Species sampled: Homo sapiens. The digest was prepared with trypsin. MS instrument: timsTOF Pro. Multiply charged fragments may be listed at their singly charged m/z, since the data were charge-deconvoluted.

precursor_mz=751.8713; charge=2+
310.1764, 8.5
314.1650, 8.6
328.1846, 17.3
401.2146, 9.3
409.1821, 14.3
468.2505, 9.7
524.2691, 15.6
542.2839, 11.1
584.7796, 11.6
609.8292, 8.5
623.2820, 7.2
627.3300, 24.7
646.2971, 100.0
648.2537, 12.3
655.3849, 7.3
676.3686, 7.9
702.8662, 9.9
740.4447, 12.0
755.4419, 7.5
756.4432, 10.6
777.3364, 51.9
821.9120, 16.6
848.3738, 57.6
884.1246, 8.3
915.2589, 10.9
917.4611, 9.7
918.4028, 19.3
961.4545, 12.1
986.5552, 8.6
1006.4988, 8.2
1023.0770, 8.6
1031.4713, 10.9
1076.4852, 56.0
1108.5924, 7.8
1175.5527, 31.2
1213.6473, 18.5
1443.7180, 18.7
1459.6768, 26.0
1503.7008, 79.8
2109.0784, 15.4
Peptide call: EVVVDLAMPMADGR
How sure: probable
Modified residues: none; Chemical formula: C63H107N17O21S2; Precursor error: +0.8 ppm; Explained intensity: 46%; Bonds covered: 6 of 13; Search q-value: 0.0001; Protein: Prostacyclin synthase (PTGIS, Q16647); Protein positions: 360-373; Precursor neutral mass: 1501.728 Da
Peak assignments:
646.30: y6
777.34: y7
848.37: y8
961.45: y9
1076.49: y10
1175.55: y11
328.18: b3
542.28: b5
310.18: b3-H2O
524.27: b5-H2O